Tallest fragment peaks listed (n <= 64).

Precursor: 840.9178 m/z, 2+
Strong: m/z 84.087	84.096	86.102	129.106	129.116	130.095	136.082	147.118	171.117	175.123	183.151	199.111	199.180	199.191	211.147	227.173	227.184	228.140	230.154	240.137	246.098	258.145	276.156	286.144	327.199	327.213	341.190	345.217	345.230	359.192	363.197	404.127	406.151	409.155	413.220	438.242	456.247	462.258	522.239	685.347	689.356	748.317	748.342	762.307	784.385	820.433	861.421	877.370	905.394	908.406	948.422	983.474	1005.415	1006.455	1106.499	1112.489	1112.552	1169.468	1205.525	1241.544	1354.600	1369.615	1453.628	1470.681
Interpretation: IPTKEEYMNLVSEK, 99%
Modifications: none
Elemental formula: C74H121N17O25S
Cleavages seen: 13 of 13
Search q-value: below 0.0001
From protein: Aconitate hydratase B (acnB, P56418)
Taxon: Helicobacter pylori
Measured neutral mass: 1679.821 Da
Fragment assignments:
* 147.118 = y1
* 183.151 = a2
* 211.147 = b2
* 258.145 = y2-H2O
* 276.156 = y2
* 327.199 = PTK internal
* 359.192 = TKE internal
* 363.197 = y3
* 409.155 = YMN internal
* 456.247 = PTKE internal
* 462.258 = y4
* 522.239 = YMNL internal
* 685.347 = y11²⁺
* 689.356 = y6
* 784.385 = y13²⁺
* 820.433 = y7
* 861.421 = b7
* 983.474 = y8
* 1106.499 = b9
* 1112.552 = y9
* 1241.544 = y10
* 1369.615 = y11
* 1470.681 = y12
Apparently also in the isolation window: LIVADYGAEAC[+57.0215]GDAVR [z=2] - b2 227.173, y3 345.230, y7 748.342, y8 877.370, y9 948.422, y14 1453.628

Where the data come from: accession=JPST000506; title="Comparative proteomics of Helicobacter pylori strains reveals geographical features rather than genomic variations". Experimental condition: organism: Helicobacter pylori. The enzyme used for digestion was trypsin.